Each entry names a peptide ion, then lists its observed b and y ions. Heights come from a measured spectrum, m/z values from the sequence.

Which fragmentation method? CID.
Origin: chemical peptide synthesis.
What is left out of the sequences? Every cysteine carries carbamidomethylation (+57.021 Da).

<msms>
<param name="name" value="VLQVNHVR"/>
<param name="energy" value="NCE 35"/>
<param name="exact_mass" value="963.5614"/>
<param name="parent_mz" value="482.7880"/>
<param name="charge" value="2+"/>
<masses>865.500 790.457 752.416 691.389 624.358 554.330 525.289 440.287 433.254 411.246 395.732 376.712 341.218 274.187 263.148 213.160 175.119</masses>
<heights>2.78 16.66 100.00 12.50 91.65 2.78 61.13 9.72 91.65 19.45 1.39 81.93 34.72 16.66 2.78 25.00 15.28</heights>
<ann>"y(7)" "b(7)" "y(6)" "b(6)" "y(5)" "b(5)" "y(4)" "b(4)" "y(7)++" "y(3)" "b(7)++" "y(6)++" "b(3)" "y(2)" "y(4)++" "b(2)" "y(1)"</ann>
</msms>

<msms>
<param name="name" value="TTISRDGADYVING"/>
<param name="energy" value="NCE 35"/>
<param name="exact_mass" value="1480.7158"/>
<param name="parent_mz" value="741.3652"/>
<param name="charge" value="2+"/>
<masses>1292.648 1179.564 1166.544 1080.496 1079.512 923.411 917.432 808.384 802.405 731.368 703.849 690.841 680.325 674.347 646.828 640.318 590.286 583.775 565.298 559.320 540.751 403.219 402.235 303.166</masses>
<heights>52.98 100.00 5.00 37.99 2.00 2.00 20.00 1.00 11.00 11.00 58.98 4.00 5.00 7.00 47.00 5.00 42.99 2.00 9.00 6.00 11.00 4.00 5.00 14.00</heights>
<ann>"b(12)" "b(11)" "y(11)" "b(10)" "y(10)" "y(9)" "b(9)" "y(8)" "b(8)" "b(7)" "b(13)++" "y(13)++" "y(6)" "b(6)" "b(12)++" "y(12)++" "b(11)++" "y(11)++" "y(5)" "b(5)" "b(10)++" "b(4)" "y(4)" "y(3)"</ann>
</msms>

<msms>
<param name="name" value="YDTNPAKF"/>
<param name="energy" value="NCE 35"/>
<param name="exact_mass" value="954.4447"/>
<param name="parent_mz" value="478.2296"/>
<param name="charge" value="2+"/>
<masses>792.389 790.373 677.362 662.278 591.241 576.314 494.188 462.271 396.698 395.690 380.145 365.218 339.184 294.181 279.098 231.639 166.086</masses>
<heights>21.00 81.01 46.00 21.00 3.00 12.00 11.00 100.00 6.00 25.00 10.00 6.00 3.00 10.00 30.00 2.00 41.99</heights>
<ann>"y(7)" "b(7)" "y(6)" "b(6)" "b(5)" "y(5)" "b(4)" "y(4)" "y(7)++" "b(7)++" "b(3)" "y(3)" "y(6)++" "y(2)" "b(2)" "y(4)++" "y(1)"</ann>
</msms>

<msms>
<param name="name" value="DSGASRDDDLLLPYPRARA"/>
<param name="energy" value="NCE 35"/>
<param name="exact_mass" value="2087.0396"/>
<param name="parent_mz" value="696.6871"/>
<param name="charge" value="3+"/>
<masses>1258.591 1145.507 1032.423 943.547 919.339 914.987 830.463 804.312 757.902 689.285 642.875 629.799 585.361 574.258 573.257 528.819 516.715 472.277 415.735</masses>
<heights>11.11 22.22 14.82 7.41 59.27 7.41 22.22 29.63 14.82 3.70 44.44 14.82 100.00 3.70 3.70 3.70 3.70 11.11 18.51</heights>
<ann>"b(12)" "b(11)" "b(10)" "y(8)" "b(9)" "y(16)++" "y(7)" "b(8)" "y(13)++" "b(7)" "y(11)++" "b(12)++" "y(10)++" "b(6)" "b(11)++" "y(9)++" "b(10)++" "y(8)++" "y(7)++"</ann>
</msms>

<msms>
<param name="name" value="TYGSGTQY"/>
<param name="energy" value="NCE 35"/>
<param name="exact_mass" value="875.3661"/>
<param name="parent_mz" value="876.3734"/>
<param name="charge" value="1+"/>
<masses>775.326 695.299 612.262 567.241 555.241 468.209 466.193 411.187 310.140</masses>
<heights>7.24 62.30 100.00 13.05 17.40 7.24 4.35 7.24 10.14</heights>
<ann>"y(7)" "b(7)" "y(6)" "b(6)" "y(5)" "y(4)" "b(5)" "y(3)" "y(2)"</ann>
</msms>

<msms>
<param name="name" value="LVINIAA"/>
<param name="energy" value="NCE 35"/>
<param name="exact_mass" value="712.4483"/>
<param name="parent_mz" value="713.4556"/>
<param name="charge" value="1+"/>
<masses>624.408 600.372 553.371 501.303 440.287 388.219 326.244</masses>
<heights>75.00 1.00 100.00 11.00 39.99 3.00 2.00</heights>
<ann>"b(6)" "y(6)" "b(5)" "y(5)" "b(4)" "y(4)" "b(3)"</ann>
</msms>

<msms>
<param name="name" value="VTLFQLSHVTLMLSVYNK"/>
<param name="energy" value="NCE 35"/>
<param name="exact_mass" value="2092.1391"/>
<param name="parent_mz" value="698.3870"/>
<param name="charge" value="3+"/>
<masses>1370.750 1239.710 1126.625 1068.576 1025.578 997.543 974.024 967.528 947.019 926.509 917.003 890.477 854.444 835.471 816.943 789.451 785.937 752.913 742.421 723.404 685.879 652.855 620.358 610.320 589.334 584.326 563.816 534.792 523.287 513.293 484.268 463.758 427.726 424.219 362.205 314.207 261.156</masses>
<heights>3.00 11.00 5.00 3.00 2.00 4.00 16.00 7.00 29.00 7.00 20.00 15.00 18.99 22.00 3.00 4.00 81.98 3.00 89.01 28.00 77.98 11.00 38.99 100.00 5.00 3.00 15.00 4.00 54.00 3.00 5.00 2.00 3.00 28.00 2.00 2.00 5.00</heights>
<ann>"b(12)" "b(11)" "b(10)" "y(9)" "b(9)" "y(17)++" "b(17)++" "y(8)" "y(16)++" "b(8)" "b(16)++" "y(15)++" "y(7)" "b(15)++" "y(14)++" "b(7)" "b(14)++" "y(13)++" "b(13)++" "y(6)" "b(12)++" "y(11)++" "b(11)++" "y(5)" "b(5)" "y(10)++" "b(10)++" "y(9)++" "y(4)" "b(9)++" "y(8)++" "b(8)++" "y(7)++" "y(3)" "y(6)++" "b(3)" "y(2)"</ann>
</msms>

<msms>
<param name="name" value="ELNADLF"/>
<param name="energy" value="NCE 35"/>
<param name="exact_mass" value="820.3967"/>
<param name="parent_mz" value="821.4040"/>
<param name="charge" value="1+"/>
<masses>656.325 543.241 428.214 357.177</masses>
<heights>100.00 21.00 7.00 8.00</heights>
<ann>"b(6)" "b(5)" "b(4)" "b(3)"</ann>
</msms>

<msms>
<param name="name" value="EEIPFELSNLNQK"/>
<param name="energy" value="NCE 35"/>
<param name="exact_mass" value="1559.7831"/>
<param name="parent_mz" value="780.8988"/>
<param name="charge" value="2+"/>
<masses>1414.685 1302.705 1286.626 1189.621 1172.583 1092.568 1059.499 945.500 858.424 816.457 745.340 716.378 703.373 651.856 616.341 595.314 502.298 389.214 372.177 259.092</masses>
<heights>2.00 2.00 1.00 75.00 7.00 4.00 1.00 13.00 6.00 18.01 6.00 1.00 26.00 22.00 8.00 100.00 3.00 7.00 8.00 7.00</heights>
<ann>"b(12)" "y(11)" "b(11)" "y(10)" "b(10)" "y(9)" "b(9)" "y(8)" "b(7)" "y(7)" "b(6)" "y(12)++" "y(6)" "y(11)++" "y(5)" "y(10)++" "y(4)" "y(3)" "b(3)" "b(2)"</ann>
</msms>

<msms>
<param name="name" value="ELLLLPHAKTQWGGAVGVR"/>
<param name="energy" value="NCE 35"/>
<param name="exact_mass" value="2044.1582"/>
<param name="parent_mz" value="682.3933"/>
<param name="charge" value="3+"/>
<masses>1030.543 1015.630 958.565 936.031 929.495 902.023 887.535 886.496 845.481 808.451 801.437 788.939 732.397 715.911 622.872 615.357 582.386 579.823 558.336 515.775 508.319 501.314 469.302 465.251 430.277 356.218 331.209 243.134</masses>
<heights>3.00 1.00 2.00 1.00 2.00 12.00 2.00 1.00 10.00 1.00 10.00 23.00 100.00 2.00 3.00 14.00 8.00 3.00 6.00 2.00 2.00 2.00 9.00 1.00 2.00 6.00 1.00 3.00</heights>
<ann>"y(10)" "b(9)" "y(18)++" "b(18)++" "y(9)" "y(17)++" "b(8)" "b(17)++" "y(16)++" "b(15)++" "y(8)" "y(15)++" "y(14)++" "b(12)++" "b(11)++" "y(7)" "b(5)" "y(11)++" "y(6)" "y(10)++" "b(9)++" "y(5)" "b(4)" "y(9)++" "y(4)" "b(3)" "y(3)" "b(2)"</ann>
</msms>

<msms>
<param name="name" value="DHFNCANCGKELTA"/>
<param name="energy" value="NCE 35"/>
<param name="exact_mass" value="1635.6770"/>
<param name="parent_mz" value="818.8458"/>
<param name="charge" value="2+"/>
<masses>1446.589 1384.598 1333.505 1237.530 1204.462 1123.487 1076.367 1019.346 963.456 892.419 859.315 778.376 774.322 761.332 745.272 723.798 692.803 674.235 667.256 619.269 618.346 602.735 561.324 538.687 514.204 433.229 400.162 253.093</masses>
<heights>3.00 20.00 4.00 18.99 13.00 10.00 15.00 25.00 8.00 11.00 27.00 11.00 83.01 22.00 23.00 100.00 5.00 11.00 37.01 1.00 9.00 5.00 3.00 1.00 10.00 3.00 14.00 13.00</heights>
<ann>"b(12)" "y(12)" "b(11)" "y(11)" "b(10)" "y(10)" "b(9)" "b(8)" "y(9)" "y(8)" "b(7)" "y(7)" "b(13)++" "y(13)++" "b(6)" "b(12)++" "y(12)++" "b(5)" "b(11)++" "y(11)++" "y(6)" "b(10)++" "y(5)" "b(9)++" "b(4)" "y(4)" "b(3)" "b(2)"</ann>
</msms>

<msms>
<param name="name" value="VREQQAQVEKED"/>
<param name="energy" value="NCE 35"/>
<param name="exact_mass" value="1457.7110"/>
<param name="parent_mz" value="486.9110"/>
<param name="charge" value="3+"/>
<masses>1068.543 840.432 818.389 747.352 712.374 680.329 663.344 641.337 619.293 602.278 598.823 534.775 520.225 513.278 473.727 470.254 420.720 409.698 391.182 385.219 374.180 356.690 321.172 310.150 263.087 257.143 256.177</masses>
<heights>1.00 13.00 9.00 56.98 20.00 2.00 38.99 24.00 100.00 5.00 6.00 7.00 73.00 12.00 2.00 68.02 70.02 24.00 13.00 4.00 22.00 91.99 30.00 13.00 2.00 4.00 5.00</heights>
<ann>"b(9)" "b(7)" "y(7)" "y(6)" "b(6)" "y(11)++" "b(11)++" "b(5)" "y(5)" "y(10)++" "b(10)++" "b(9)++" "y(4)" "b(4)" "y(8)++" "b(8)++" "b(7)++" "y(7)++" "y(3)" "b(3)" "y(6)++" "b(6)++" "b(5)++" "y(5)++" "y(2)" "b(4)++" "b(2)"</ann>
</msms>

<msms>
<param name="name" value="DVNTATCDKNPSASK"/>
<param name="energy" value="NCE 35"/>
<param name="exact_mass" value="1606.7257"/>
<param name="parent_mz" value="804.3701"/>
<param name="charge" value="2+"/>
<masses>1461.627 1374.595 1303.558 1178.547 1119.474 1107.510 1006.462 1005.431 846.432 762.309 746.857 731.405 697.322 640.301 603.310 554.259 489.267 430.193 305.182</masses>
<heights>6.52 21.74 8.70 8.70 17.40 91.31 45.65 19.57 21.74 28.27 100.00 78.27 60.89 30.44 36.96 15.22 52.20 6.52 13.05</heights>
<ann>"b(14)" "b(13)" "b(12)" "y(11)" "b(10)" "y(10)" "y(9)" "b(9)" "y(8)" "b(7)" "y(14)++" "y(7)" "y(13)++" "y(12)++" "y(6)" "y(10)++" "y(5)" "b(4)" "y(3)"</ann>
</msms>